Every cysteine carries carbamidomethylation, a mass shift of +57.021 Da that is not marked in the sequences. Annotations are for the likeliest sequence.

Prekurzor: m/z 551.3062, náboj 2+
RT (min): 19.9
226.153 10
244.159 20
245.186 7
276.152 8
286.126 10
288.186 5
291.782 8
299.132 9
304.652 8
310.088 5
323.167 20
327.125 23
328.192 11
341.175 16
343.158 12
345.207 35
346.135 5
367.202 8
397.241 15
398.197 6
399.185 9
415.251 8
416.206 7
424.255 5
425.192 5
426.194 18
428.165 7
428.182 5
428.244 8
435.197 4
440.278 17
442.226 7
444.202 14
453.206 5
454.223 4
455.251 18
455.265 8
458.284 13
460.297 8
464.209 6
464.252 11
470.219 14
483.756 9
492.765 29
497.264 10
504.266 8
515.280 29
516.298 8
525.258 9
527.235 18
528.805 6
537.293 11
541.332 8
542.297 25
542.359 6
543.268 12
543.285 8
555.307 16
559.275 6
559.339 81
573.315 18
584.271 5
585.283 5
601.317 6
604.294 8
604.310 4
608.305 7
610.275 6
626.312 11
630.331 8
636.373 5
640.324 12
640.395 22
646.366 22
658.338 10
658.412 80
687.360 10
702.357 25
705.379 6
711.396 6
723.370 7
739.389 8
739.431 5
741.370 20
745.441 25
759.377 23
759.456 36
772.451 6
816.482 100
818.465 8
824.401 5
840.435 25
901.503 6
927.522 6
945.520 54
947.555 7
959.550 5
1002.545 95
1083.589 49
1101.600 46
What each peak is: 244.16 = y2 +PK | 345.21 = y3 +T | 559.34 = y5 +TL | 658.41 = y6 +V | 759.46 = y7 +T | 816.48 = y8 +G | 945.52 = y9 +E | 1002.55 = y10 +G | 343.16 = b4 | 444.20 = b5 +T | 543.29 = b6 +V | 226.15 = y2-H2O | 328.19 = y3-NH3 | 440.28 = y4-H2O | 541.33 = y5-H2O | 640.40 = y6-H2O | 927.52 = y9-H2O | 464.25 = y9-H2O++ | 492.77 = y10-H2O++ | 426.19 = b5-H2O | 525.26 = b6-H2O | 626.31 = b7-H2O | 739.39 = b8-H2O | 840.44 = b9-H2O | 515.28 = a6 | 542.30 = prec-H2O++ | 415.25 = internal TVTL
Candidate: VGEGTVTLTPK
How sure: 99%
Modified residues: none; Calculated monoisotopic mass: 1100.6077 Da; Precursor mass error: -9.0 ppm; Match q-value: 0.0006

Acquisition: Peptides were generated by digestion with trypsin.